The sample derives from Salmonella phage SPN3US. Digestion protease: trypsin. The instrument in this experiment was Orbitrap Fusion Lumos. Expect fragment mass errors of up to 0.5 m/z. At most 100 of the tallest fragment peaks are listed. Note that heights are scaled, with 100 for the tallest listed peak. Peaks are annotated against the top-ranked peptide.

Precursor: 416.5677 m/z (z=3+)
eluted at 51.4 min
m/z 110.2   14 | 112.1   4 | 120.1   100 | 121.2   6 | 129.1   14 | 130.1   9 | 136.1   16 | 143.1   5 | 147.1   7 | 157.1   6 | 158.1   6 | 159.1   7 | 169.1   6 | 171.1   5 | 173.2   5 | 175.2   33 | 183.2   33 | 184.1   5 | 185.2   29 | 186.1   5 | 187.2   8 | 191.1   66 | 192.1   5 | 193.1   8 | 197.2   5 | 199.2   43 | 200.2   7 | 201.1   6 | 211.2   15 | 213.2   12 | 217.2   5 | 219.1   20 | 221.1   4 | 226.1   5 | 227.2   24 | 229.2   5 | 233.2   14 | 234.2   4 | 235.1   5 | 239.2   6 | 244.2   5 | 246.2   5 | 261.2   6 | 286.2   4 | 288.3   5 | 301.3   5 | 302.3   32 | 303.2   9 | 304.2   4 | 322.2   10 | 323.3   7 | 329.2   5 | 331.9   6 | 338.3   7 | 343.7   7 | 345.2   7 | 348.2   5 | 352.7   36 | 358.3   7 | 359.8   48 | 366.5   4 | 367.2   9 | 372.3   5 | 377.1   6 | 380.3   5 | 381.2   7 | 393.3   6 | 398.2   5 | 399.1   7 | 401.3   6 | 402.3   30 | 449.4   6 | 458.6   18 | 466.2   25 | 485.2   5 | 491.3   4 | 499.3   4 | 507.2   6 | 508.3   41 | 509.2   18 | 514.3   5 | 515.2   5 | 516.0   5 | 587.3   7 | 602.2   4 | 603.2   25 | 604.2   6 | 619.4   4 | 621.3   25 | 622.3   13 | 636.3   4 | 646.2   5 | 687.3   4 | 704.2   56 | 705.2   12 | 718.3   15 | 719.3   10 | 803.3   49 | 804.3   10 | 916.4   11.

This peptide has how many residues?
A total of 10 residues.

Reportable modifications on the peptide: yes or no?
No, none.

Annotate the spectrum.
175.2: y1 +R, 466.2: y3 +YQ, 603.2: y4 +H, 302.3: y4(2+), 704.2: y5 +T, 352.7: y5(2+), 803.3: y6 +V, 402.3: y6(2+), 916.4: y7 +I, 458.6: y7(2+), 219.1: b2 +AF, 191.1: a2, 120.1: imm F, 136.1: imm Y, 604.2: y4 M+1, 705.2: y5 M+1, 804.3: y6 M+1

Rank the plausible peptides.
AFIIVTHYQR
Confidence in the match: 0.99
Alternative assignments: none close

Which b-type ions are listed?
b2.

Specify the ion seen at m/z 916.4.
m/z: 916.4 | Ion: y7 | Description: the last 7 residues (IVTHYQR), charge 1+